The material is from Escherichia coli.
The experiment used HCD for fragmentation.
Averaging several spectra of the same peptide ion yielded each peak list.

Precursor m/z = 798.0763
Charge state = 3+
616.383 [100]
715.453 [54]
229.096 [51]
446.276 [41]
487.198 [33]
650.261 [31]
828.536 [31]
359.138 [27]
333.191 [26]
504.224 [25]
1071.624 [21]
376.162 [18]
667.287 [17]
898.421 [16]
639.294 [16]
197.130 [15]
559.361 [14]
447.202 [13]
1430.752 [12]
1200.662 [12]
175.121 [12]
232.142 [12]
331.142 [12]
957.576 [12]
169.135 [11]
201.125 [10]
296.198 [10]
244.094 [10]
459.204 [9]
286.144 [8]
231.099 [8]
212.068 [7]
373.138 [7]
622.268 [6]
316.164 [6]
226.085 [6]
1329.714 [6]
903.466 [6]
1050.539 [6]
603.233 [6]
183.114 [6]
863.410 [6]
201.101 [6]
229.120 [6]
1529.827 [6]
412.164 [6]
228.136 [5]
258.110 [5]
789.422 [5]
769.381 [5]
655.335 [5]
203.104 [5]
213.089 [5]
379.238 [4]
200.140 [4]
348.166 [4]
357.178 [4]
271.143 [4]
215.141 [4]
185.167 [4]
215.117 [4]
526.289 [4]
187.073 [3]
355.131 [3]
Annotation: 175.121 = y1 +R; 232.142 = y2 +G; 333.191 = y3 +T; 446.276 = y4 +I; 559.361 = y5 +I; 616.383 = y6 +G; 715.453 = y7 +V; 828.536 = y8 +L; 957.576 = y9 +E; 1071.624 = y10 +N; 1200.662 = y11 +E; 1329.714 = y12 +E; 1430.752 = y13 +T; 1529.827 = y14 +V; 229.096 = b2 +(cam)-NG; 376.162 = b3 +F; 447.202 = b4 +A; 504.224 = b5 +G; 667.287 = b6 +Y; 863.410 = b8 +PV; 215.117 = y2-NH3; 316.164 = y3-NH3; 212.068 = b2-NH3; 359.138 = b3-NH3; 487.198 = b5-NH3; 650.261 = b6-NH3; 201.101 = a2; 348.166 = a3; 639.294 = a6; 169.135 = internal PV-CO; 183.114 = internal VT-H2O; 197.130 = internal PV; 201.125 = internal VT; 203.104 = internal TE-CO; 213.089 = internal TE-H2O; 215.141 = internal IT; 226.085 = internal EN-H2O; 231.099 = internal TE; 244.094 = internal EN; 296.198 = internal PVV; 355.131 = internal EEN-H2O; 357.178 = internal NEL; 373.138 = internal EEN; 526.289 = internal PVVTE; 655.335 = internal PVVTEE
Putative IDs: {"(cam)-NGFAGYPVVTEENELVGIITGR": 0.99}
Modifications: carbamidomethylation on the N-terminus
Backbone bonds with an ion: 19 of 21
Protein's organism: Escherichia coli
Order not fixed by the main ion series: N1-G2, P7-V8